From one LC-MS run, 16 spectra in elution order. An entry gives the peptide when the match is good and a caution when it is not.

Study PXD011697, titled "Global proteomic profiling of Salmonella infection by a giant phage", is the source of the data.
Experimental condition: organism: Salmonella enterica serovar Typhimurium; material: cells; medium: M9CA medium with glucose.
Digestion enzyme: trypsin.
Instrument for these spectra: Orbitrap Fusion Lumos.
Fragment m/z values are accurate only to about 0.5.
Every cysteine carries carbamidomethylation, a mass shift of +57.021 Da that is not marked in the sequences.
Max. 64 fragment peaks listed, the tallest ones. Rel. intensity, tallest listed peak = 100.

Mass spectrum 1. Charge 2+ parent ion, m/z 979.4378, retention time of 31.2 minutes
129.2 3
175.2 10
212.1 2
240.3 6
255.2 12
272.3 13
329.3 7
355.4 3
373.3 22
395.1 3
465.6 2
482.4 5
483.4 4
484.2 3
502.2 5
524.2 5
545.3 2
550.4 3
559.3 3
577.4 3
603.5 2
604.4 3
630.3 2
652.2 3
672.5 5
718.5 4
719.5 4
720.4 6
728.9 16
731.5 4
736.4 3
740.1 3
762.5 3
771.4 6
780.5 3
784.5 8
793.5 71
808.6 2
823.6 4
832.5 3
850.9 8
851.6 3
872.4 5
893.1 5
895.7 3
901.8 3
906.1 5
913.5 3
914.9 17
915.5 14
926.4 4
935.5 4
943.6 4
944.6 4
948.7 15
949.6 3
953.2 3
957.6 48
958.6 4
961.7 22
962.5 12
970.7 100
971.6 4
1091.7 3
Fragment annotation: 175.2 (y1), 240.3 (b2-H2O), 255.2 (y2-NH3), 272.3 (y2), 373.3 (y3 or b3), 502.2 (y4), 524.2 (b4), 559.3 (y5), 652.2 (b5), 728.9 (b14(2+)), 731.5 (y7), 762.5 (b6-H2O), 780.5 (b6), 784.5 (y15-H2O(2+) or b15-H2O(2+)), 793.5 (y15(2+) or b15(2+)), 832.5 (y8), 914.9 (y17(2+)), 926.4 (a8), 970.7 (parent-H2O(2+)), 1091.7 (y11)
Possible identities: {"EKDEQQSSATTATGETPR with a sodium ion in place of a proton (+21.982 Da); the site is not settled": "very likely, 90%"}

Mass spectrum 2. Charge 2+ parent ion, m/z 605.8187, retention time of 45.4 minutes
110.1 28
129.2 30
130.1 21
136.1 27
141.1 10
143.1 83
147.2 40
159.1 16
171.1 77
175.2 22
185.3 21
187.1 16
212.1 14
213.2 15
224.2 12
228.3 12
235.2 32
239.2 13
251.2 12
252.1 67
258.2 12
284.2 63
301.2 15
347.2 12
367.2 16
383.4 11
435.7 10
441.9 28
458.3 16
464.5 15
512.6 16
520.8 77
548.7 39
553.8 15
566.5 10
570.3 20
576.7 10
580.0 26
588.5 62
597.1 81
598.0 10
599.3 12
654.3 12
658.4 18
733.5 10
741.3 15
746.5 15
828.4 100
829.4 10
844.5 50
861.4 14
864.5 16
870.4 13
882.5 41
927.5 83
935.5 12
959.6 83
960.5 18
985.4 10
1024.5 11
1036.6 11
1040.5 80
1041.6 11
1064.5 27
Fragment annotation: 129.2 (y1-H2O), 143.1 (a2), 147.2 (y1), 171.1 (b2), 258.2 (y2-H2O), 284.2 (b3), 347.2 (y3), 383.4 (b4), 464.5 (y9(2+)), 520.8 (y10(2+)), 570.3 (y11(2+)), 597.1 (parent-H2O(2+)), 654.3 (y6), 741.3 (y7), 828.4 (y8), 829.4 (y8+i), 864.5 (b9), 927.5 (y9), 935.5 (b10), 1040.5 (y10), 1041.6 (y10+i), 1064.5 (b11)
Possible identities: {"AVLVSSGVEAEK with a sodium ion in place of a proton (+21.982 Da); the site is not settled": "very likely, 90%"}

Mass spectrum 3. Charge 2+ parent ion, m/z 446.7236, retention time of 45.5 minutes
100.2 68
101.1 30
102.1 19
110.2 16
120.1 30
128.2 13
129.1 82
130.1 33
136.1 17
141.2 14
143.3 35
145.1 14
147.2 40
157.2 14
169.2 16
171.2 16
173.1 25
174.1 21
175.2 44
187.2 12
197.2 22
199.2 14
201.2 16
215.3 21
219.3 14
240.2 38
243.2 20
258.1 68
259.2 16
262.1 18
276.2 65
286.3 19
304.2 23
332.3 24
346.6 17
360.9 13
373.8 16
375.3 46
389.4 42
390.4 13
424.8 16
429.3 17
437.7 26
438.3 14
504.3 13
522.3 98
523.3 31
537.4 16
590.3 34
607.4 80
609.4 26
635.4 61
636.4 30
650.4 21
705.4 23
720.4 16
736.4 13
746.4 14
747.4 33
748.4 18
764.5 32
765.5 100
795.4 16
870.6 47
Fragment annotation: 129.1 (y1-H2O), 145.1 (a2), 147.2 (y1), 173.1 (b2), 258.1 (a3), 276.2 (y2), 286.3 (b3), 304.2 (y4(2+)), 360.9 (y5(2+)), 389.4 (y3), 390.4 (y3+i), 437.7 (parent-H2O(2+)), 504.3 (b4), 607.4 (y4), 720.4 (y5), 746.4 (b6)
Possible identities: {"DGIW(diox)IEK": "very likely, 90%"}

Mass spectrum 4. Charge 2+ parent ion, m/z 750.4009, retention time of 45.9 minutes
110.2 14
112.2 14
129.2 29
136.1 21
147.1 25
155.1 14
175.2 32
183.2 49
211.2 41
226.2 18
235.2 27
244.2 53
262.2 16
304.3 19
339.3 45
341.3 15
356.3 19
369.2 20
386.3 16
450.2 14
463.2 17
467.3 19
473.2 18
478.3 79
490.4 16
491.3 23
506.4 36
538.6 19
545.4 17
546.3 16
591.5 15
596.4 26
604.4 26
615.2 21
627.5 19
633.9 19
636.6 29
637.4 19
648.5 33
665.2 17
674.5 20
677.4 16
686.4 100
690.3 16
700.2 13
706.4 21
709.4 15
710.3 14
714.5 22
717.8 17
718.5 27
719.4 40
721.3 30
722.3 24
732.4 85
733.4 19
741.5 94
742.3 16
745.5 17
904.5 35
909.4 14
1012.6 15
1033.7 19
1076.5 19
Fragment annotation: 110.2 (Imm-H), 112.2 (a1), 129.2 (y1-H2O), 147.1 (y1), 183.2 (a2), 211.2 (b2), 226.2 (y2-H2O), 244.2 (y2), 339.3 (b3), 450.2 (b4-NH3), 467.3 (b4), 478.3 (y4), 591.5 (y5), 596.4 (b5), 648.5 (y6), 719.4 (y7), 741.5 (parent-H2O(2+)), 904.5 (y9), 909.4 (b9), 1033.7 (y10)
Possible identities: {"(+26)-LAQQEGQAGIPHPK": "toss-up, 45%", "(+26)-LAQQEGQAGLPHPK": "toss-up, 45%"}
The sequence fits with Ile and with Leu.

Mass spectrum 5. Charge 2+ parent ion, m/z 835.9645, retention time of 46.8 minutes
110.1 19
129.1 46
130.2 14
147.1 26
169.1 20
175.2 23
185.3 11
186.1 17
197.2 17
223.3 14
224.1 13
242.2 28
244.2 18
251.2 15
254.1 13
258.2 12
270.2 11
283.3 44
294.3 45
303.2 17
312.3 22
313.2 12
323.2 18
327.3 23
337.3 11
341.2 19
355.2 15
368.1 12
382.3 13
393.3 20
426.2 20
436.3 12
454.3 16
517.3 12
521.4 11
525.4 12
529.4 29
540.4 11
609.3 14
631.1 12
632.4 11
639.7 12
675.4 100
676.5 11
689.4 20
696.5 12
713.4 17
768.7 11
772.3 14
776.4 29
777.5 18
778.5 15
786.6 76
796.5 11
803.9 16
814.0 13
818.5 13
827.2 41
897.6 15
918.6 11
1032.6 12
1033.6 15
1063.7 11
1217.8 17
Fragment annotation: none made
Possible identities: unknown

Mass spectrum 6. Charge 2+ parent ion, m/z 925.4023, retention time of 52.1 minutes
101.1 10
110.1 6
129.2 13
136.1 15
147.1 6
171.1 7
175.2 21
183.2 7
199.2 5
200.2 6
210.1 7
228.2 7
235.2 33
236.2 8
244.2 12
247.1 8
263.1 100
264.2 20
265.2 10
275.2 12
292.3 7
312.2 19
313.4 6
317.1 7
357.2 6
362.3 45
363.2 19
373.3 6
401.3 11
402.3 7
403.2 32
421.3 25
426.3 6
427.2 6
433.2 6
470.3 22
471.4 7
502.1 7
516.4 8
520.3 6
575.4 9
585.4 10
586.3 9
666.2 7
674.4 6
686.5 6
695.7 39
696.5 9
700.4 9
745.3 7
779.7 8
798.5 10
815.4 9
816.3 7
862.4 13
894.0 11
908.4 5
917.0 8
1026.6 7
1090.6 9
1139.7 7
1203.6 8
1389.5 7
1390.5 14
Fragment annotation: 110.1 (Imm-H), 175.2 (y1), 235.2 (a2), 263.1 (b2), 312.2 (y2), 362.3 (b3), 433.2 (a4), 470.3 (y4), 471.4 (y4+i), 585.4 (y5), 695.7 (y12(2+)), 700.4 (y6), 815.4 (y7 or b7-H2O), 1389.5 (y12)
Possible identities: {"YVVVPGW(diox)SDDDDSAHR": "likely, 75%"}

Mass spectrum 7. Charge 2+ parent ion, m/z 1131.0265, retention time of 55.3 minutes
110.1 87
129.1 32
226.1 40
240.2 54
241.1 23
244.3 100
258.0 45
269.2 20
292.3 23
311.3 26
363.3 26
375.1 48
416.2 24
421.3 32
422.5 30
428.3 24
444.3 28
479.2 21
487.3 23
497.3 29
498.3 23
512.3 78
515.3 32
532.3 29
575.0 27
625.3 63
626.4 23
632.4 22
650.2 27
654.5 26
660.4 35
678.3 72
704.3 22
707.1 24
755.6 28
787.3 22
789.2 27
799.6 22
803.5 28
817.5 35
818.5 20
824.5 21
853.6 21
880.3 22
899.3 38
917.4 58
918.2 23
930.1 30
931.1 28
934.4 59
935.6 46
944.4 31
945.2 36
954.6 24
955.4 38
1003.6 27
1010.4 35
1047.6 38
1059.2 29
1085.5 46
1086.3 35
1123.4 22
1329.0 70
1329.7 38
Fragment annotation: 258.0 (b3-H2O), 479.2 (y4-H2O), 497.3 (y4), 799.6 (b8-H2O), 817.5 (b8), 818.5 (b8+i), 1085.5 (b11), 1329.7 (y12)
Possible identities: {"SGMTVNARNPGEDMTTTPPQR isolated at M+1": "toss-up, 55%"}

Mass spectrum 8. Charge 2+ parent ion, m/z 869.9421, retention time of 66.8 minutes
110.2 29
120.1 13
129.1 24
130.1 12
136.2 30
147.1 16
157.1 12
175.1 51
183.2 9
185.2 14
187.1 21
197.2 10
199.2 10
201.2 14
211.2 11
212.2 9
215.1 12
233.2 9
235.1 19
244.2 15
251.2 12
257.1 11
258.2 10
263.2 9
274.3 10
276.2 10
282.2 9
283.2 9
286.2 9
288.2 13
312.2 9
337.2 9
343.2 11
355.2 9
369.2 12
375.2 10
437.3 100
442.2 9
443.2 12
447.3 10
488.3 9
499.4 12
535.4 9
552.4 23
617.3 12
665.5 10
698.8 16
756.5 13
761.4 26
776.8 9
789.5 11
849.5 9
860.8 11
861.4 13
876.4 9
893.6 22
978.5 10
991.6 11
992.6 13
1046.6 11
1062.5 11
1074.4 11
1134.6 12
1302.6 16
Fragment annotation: 120.1 (Imm-F), 136.2 (Imm-Y), 157.1 (y1-H2O), 175.1 (y1), 257.1 (y2-NH3), 274.3 (y2), 343.2 (b4), 437.3 (y3), 499.4 (b5), 552.4 (y4), 665.5 (y5), 756.5 (y12(2+)), 761.4 (b7), 849.5 (y7), 978.5 (y8), 1046.6 (a10), 1074.4 (b10), 1302.6 (b12)
Possible identities: {"IGGDRFDEAIIN(deam)YVR": "near certain, 99%"}

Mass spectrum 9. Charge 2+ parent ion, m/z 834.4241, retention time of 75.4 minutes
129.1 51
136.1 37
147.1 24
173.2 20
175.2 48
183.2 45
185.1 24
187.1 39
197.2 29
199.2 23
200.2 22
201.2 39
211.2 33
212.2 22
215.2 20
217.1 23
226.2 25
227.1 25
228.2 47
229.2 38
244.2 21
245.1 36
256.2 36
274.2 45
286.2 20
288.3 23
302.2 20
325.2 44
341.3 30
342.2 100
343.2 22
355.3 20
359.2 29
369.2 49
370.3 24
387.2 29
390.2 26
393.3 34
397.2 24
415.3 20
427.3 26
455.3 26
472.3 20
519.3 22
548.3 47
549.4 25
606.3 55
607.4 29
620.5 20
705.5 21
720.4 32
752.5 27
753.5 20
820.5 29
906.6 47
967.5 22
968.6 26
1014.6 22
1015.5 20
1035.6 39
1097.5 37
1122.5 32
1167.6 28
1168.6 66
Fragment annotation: 136.1 (Imm-Y), 175.2 (y1), 187.1 (b2), 256.2 (b3-H2O), 274.2 (b3), 288.3 (y2), 359.2 (a4), 369.2 (b4-H2O), 387.2 (b4), 427.3 (y7(2+)), 472.3 (a5), 548.3 (y4), 752.5 (y6), 967.5 (y8), 1167.6 (y10)
Possible identities: {"GESLIAENTGFPYIR isolated at M+1": "likely, 80%", "GESLIAEN(deam)TGFPYIR": "long shot, 20%"}
Either deamidation, or the instrument picked a heavier isotope.

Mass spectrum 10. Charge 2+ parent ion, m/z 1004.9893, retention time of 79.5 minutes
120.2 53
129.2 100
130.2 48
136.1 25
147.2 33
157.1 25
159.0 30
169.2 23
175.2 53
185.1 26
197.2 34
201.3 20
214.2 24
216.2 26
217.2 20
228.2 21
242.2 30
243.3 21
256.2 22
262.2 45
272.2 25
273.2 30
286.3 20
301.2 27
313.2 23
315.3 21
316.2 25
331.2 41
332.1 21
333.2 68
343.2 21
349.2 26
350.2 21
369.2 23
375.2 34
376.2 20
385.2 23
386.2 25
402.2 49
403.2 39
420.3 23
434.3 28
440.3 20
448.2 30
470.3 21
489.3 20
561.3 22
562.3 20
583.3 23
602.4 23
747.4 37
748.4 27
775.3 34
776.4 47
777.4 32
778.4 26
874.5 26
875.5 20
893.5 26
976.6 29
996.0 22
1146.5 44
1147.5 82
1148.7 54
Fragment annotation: 129.2 (y1-H2O), 147.2 (y1), 159.0 (Imm-W), 214.2 (a2), 242.2 (b2), 315.3 (a3), 316.2 (y3-NH3), 333.2 (y3), 343.2 (b3), 448.2 (y4), 561.3 (y5), 602.4 (a6), 747.4 (y6)
Possible identities: {"KLTTDASEWEVWLDGEK isolated at M+2": "very likely, 90%"}

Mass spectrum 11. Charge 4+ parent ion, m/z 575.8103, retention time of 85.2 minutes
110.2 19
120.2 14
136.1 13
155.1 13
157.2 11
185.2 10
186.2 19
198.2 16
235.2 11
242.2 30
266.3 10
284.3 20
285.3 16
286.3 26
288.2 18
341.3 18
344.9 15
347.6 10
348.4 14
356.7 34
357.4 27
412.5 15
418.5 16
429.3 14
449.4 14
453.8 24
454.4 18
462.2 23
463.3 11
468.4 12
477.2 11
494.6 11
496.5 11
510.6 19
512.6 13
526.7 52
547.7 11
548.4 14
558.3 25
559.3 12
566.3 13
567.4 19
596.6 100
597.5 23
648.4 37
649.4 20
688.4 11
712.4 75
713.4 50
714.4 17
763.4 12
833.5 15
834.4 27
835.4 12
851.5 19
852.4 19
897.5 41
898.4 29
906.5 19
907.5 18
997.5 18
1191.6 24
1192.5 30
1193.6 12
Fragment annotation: 110.2 (Imm-H), 120.2 (Imm-F), 242.2 (b2), 284.3 (y2), 288.2 (b5(2+)), 341.3 (b3), 344.9 (b6(2+)), 356.7 (y6(2+)), 418.5 (b7(2+)), 449.4 (y8(2+)), 453.8 (b8(2+)), 468.4 (y4), 596.6 (b11(2+)), 688.4 (b6), 712.4 (y6), 834.4 (b16-H2O(2+)), 897.5 (y8), 898.4 (y8+i), 906.5 (b8), 1191.6 (b11)
Possible identities: {"(+26)-TNVPHIFAIGDIVGQPM(ox)LAHK": "very likely, 85%"}

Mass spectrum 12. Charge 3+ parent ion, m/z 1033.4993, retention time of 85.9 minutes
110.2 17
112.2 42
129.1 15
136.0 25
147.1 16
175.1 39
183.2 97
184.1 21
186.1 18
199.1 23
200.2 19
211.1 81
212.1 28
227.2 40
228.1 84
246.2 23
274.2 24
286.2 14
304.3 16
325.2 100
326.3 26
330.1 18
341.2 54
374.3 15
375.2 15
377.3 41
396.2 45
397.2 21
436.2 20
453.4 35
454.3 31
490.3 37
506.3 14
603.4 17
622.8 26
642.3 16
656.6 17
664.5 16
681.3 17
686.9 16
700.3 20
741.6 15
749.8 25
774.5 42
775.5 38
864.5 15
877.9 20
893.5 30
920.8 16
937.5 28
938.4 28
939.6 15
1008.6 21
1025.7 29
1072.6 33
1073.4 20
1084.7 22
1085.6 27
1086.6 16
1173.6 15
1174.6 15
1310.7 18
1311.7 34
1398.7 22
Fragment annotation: 110.2 (Imm-H), 112.2 (a1), 136.0 (Imm-Y), 175.1 (y1), 183.2 (a2), 211.1 (b2), 227.2 (b5(2+)), 325.2 (b3), 341.2 (b7(2+)), 377.3 (y3), 396.2 (b4), 436.2 (b5-NH3), 453.4 (b5), 490.3 (y4), 603.4 (y5), 681.3 (b7), 686.9 (b12(2+)), 749.8 (y13(2+)), 774.5 (y7), 920.8 (y16(2+)), 937.5 (y8), 1072.6 (b19-H2O(2+)), 1084.7 (y9), 1310.7 (y11)
Possible identities: {"(+26)-LANAGLDYYNHNLDTSPEFYGNIITTR": "very likely, 90%"}

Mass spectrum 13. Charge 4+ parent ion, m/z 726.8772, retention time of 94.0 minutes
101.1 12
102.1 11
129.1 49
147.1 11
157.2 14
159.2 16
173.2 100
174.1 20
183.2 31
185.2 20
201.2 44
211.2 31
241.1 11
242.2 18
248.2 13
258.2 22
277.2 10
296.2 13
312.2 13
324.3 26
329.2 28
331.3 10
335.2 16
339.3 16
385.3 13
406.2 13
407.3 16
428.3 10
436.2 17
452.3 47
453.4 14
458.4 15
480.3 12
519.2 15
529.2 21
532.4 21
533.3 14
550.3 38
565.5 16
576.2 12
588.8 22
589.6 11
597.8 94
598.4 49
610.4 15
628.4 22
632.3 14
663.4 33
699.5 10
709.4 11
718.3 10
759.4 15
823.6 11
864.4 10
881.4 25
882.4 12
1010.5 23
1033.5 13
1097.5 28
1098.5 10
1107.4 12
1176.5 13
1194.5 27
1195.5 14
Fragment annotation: 129.1 (y1-H2O), 147.1 (y1), 173.2 (a2), 183.2 (b2-H2O), 201.2 (b2), 248.2 (y2), 312.2 (b3-NH3), 329.2 (b3), 335.2 (y3), 436.2 (y4), 458.4 (b4), 529.2 (b5), 550.3 (y5), 597.8 (y10(2+)), 628.4 (b6), 663.4 (y6), 759.4 (y13(2+)), 823.6 (y14(2+)), 864.4 (y7-NH3), 881.4 (y7), 882.4 (y7+i), 1010.5 (y8), 1033.5 (b9), 1097.5 (y9), 1098.5 (y9+i), 1194.5 (y10), 1195.5 (y10+i)
Possible identities: {"SLQEAVM(ox)EEIIKPILPSEW(diox)LNTSTK": "very likely, 90%"}

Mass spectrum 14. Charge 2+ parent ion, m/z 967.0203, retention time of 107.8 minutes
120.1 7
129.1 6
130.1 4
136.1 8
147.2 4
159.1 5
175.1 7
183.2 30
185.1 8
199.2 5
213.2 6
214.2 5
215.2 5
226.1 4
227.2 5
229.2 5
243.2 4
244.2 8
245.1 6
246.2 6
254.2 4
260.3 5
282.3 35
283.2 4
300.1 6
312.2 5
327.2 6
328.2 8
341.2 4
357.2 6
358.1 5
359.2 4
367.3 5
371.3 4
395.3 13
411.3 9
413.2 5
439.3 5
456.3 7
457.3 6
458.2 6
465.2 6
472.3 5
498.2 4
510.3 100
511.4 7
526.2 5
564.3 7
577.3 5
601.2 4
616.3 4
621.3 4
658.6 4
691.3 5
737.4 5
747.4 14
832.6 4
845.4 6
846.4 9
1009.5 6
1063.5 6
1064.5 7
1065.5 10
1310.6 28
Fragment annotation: 120.1 (Imm-F), 129.1 (y1-H2O), 136.1 (Imm-Y), 147.2 (y1), 183.2 (b2), 229.2 (y2-NH3), 246.2 (y2), 254.2 (a3), 282.3 (b3), 367.3 (a4), 395.3 (b4), 510.3 (b5), 511.4 (b5+i), 577.3 (y5), 747.4 (y7), 846.4 (y8), 1009.5 (y9), 1310.6 (y12)
Possible identities: {"(+26)-VGVLDIPGFYVGLTDDVK": "very likely, 90%"}

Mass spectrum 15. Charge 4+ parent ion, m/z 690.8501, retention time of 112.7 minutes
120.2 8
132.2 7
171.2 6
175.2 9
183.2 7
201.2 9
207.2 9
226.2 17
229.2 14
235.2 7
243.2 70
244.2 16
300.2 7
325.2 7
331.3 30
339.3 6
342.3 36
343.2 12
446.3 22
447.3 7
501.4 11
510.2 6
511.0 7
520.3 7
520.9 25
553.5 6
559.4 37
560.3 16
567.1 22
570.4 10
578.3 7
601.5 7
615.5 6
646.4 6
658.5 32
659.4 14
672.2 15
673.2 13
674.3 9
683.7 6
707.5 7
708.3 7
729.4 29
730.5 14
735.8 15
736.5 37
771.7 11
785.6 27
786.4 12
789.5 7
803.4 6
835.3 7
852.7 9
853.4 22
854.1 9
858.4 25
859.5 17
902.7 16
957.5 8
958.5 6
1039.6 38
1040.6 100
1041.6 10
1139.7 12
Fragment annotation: none made
Possible identities: no peptide assigned

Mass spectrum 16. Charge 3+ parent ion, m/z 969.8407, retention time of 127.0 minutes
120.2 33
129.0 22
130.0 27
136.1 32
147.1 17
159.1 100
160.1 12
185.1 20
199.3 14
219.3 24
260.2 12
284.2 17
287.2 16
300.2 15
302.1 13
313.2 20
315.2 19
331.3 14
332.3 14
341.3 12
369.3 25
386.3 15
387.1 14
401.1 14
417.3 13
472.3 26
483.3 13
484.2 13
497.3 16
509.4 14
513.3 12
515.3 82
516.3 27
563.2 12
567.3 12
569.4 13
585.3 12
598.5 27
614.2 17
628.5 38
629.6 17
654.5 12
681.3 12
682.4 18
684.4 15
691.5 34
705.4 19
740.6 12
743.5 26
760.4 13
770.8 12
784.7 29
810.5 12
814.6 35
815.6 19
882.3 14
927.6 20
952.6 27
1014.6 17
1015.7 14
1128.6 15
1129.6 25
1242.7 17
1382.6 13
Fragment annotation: 147.1 (y1), 159.1 (Imm-W), 185.1 (b2), 260.2 (y2), 313.2 (b3), 331.3 (y3), 341.3 (b7(2+)), 509.4 (b5), 515.3 (y5), 516.3 (y5+i), 598.5 (b12(2+)), 628.5 (y6), 629.6 (y6+i), 681.3 (b7), 682.4 (b14-H2O(2+)), 691.5 (b14(2+)), 743.5 (y7), 784.7 (b15(2+)), 810.5 (b8), 814.6 (y8), 815.6 (y8+i), 927.6 (y9), 1128.6 (y11)
Possible identities: {"(+26)-TGKPVTAEAENAADWVLNSLADLPSAIK": "likely, 70%"}